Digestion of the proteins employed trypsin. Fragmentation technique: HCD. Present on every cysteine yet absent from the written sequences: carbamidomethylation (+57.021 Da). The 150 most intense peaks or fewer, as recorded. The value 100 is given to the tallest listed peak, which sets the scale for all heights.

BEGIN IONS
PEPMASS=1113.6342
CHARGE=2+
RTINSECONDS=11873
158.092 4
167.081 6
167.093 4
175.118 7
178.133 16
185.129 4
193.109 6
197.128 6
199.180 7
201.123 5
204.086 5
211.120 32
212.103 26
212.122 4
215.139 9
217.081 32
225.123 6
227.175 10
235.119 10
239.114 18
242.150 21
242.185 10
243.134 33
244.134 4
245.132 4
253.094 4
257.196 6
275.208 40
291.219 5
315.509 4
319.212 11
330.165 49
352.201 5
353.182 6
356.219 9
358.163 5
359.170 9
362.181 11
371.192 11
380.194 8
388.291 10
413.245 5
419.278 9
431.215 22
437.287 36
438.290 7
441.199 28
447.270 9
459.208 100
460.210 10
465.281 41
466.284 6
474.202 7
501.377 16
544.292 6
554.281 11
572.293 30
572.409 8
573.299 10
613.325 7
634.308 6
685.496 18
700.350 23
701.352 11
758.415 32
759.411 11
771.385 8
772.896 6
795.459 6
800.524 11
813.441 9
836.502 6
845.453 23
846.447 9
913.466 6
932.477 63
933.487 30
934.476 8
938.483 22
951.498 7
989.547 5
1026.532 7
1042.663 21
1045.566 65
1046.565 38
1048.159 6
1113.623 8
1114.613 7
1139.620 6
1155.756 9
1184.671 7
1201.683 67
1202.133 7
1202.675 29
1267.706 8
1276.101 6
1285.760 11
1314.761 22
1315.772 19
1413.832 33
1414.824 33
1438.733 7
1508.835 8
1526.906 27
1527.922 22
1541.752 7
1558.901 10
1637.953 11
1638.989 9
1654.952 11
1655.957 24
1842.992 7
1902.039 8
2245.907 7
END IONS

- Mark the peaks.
  217.081 = b2 | 257.196 = y2-H2O | 275.208 = y2 | 330.165 = b3 | 353.182 = internal EIQ-H2O | 356.219 = internal LEI | 358.163 = internal DLE | 371.192 = internal EIQ | 388.291 = y3 | 431.215 = a4 | 441.199 = b4-H2O | 459.208 = b4 | 460.210 = b4 isotope | 501.377 = y4 | 554.281 = b5-H2O | 572.293 = b5 | 572.409 = y5 | 573.299 = b5 isotope | 685.496 = y6 | 700.350 = b6 | 701.352 = b6 isotope | 771.385 = b13 2+ | 800.524 = y7 | 813.441 = b7 | 1042.663 = y9 | 1155.756 = y10 | 1413.832 = y12 | 1414.824 = y12 isotope | 1526.906 = y13 | 1527.922 = y13 isotope | 1541.752 = b13 | 1637.953 = y14-NH3 | 1654.952 = y14

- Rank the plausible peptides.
  TDLEIQIEELNKDLALLKK
Estimated probability: 99%

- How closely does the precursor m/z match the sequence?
  With a calculated m/z of 1113.6332, the error comes to +0.9 ppm.

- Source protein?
  Keratin, type I cytoskeletal 20 (KRT20, P35900), residues 188 to 206.

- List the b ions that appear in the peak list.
  b2, b3, b4, b5, b6, b7 and b13.